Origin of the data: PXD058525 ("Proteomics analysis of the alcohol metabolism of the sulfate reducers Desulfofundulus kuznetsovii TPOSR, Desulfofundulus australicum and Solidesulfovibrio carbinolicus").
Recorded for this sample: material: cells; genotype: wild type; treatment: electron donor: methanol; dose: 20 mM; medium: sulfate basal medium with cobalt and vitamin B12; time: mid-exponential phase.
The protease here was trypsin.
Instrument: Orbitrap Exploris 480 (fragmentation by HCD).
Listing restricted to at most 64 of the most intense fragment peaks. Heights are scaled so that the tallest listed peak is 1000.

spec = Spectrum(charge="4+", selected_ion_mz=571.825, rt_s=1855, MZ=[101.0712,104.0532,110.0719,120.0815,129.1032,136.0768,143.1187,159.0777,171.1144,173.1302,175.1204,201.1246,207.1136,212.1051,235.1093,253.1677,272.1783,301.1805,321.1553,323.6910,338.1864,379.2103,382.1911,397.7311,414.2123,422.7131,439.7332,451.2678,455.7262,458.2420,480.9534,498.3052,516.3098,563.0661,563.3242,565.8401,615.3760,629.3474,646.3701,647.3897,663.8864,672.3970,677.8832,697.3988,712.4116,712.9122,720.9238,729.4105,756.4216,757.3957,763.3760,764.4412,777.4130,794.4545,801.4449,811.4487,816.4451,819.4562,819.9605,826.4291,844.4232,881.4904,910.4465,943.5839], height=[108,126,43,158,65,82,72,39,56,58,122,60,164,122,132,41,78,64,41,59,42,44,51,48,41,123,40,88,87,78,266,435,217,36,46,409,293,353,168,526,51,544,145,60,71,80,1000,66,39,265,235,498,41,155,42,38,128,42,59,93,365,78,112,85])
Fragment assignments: y1 +R at 175.1204; y2 +Y at 338.1864; y3 +I at 451.2678; y5 +PV at 647.3897; y8++ +LRD at 516.3098; y9++ +V at 565.8401; y10++ +V at 615.3760; y11++ +N at 672.3970; y12++ +P at 720.9238; y12+++ at 480.9534; y13++ +S at 764.4412; b4 at 498.3052; b5 +M at 629.3474; b6 +Q at 757.3957; b6++ at 379.2103; b14++ at 819.4562; y2-NH3 at 321.1553; y11-NH3++ at 663.8864; y12-NH3++ at 712.4116; y14-NH3++ at 819.9605; b2-NH3 at 253.1677; b7-H2O at 826.4291; b7-NH3++ at 414.2123; a6 at 729.4105; internal PN at 212.1051; Q immonium at 101.0712; M immonium at 104.0532; Y immonium at 136.0768; y12-NH3++ isotope at 712.9122
ID: LRIDMQSPNVVLRDPVIYR - 99%
Formula: C101H170N30O28S
Theoretical neutral mass: 2283.2522 Da
Explained intensity: 65%
Bonds covered: 12 of 18
Source protein: Glutamine--tRNA ligase (glnS, A0A4P6I5M8)
Position in protein: 185-203
Precursor neutral mass: 2283.271 Da
Stretches of unproven order: L1-D4, L12-D14, P15-V16